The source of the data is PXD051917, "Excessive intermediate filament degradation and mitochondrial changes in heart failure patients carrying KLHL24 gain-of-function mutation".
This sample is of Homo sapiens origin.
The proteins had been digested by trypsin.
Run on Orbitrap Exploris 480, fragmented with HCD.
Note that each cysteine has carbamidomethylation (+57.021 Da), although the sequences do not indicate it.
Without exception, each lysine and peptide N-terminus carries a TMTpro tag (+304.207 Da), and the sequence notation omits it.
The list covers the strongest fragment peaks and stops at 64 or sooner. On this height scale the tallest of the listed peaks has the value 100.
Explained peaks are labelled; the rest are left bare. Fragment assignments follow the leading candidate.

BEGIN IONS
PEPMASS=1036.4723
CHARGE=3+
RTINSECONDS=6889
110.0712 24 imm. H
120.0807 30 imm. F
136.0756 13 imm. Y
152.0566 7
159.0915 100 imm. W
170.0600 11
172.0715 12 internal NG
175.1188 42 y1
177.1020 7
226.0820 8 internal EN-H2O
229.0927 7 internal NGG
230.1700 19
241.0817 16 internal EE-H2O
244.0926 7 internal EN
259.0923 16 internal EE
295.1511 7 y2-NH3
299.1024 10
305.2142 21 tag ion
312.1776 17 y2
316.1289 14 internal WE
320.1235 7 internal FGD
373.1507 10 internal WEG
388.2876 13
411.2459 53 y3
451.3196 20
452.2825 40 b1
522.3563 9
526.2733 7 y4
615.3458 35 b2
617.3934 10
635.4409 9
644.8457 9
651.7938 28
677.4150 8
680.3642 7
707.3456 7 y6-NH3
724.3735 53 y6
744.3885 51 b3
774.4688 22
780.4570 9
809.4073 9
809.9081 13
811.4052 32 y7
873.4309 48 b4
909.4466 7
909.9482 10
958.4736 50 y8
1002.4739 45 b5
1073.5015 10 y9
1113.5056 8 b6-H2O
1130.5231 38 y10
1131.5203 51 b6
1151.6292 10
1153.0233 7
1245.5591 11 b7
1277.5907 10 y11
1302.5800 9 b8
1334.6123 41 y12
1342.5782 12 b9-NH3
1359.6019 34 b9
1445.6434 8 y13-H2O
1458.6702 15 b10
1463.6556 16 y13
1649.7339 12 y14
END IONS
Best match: FYEEEENGGVWEGFGDFSPTDVHR (0.99)
Calculated mass: 3106.3905 Da
Cleavages seen: 22 of 23
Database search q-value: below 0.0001
Species: Homo sapiens
Stretches of unproven order: P19-T20